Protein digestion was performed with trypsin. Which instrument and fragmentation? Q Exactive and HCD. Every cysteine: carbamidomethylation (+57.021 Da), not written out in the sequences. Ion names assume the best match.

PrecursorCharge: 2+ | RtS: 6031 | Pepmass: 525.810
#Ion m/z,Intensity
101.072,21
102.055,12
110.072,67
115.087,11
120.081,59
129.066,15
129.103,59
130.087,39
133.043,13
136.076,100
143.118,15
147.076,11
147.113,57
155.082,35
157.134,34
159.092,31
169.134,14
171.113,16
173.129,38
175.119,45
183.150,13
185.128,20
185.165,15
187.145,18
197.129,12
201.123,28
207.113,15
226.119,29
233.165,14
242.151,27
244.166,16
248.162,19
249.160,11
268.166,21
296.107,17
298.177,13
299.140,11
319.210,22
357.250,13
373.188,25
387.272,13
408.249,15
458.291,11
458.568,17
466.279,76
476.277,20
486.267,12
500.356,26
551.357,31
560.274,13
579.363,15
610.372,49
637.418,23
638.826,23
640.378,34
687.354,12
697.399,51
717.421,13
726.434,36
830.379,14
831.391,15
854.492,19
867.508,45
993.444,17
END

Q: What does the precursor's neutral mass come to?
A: 1049.605 Da, calculated as (m/z − 1.00728) × 2.

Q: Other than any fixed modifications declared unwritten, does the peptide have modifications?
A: No modification to report.

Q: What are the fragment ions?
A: 175.119 (y1 +R), 466.279 (y4 +PPP), 579.363 (y5 +I), 726.434 (y6 +F), 854.492 (y7 +Q), 476.277 (y8^2+ +P), 197.129 (b2 +VP), 169.134 (a2), 101.072 (immonium Q), 120.081 (immonium F)

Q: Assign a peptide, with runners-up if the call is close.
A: VPQFIPPPR
How sure: secure, 99%

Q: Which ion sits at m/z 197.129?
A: That's b2 at m/z 197.129, in other words the first 2 residues (VP), charge 1+.

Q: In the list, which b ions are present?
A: b2.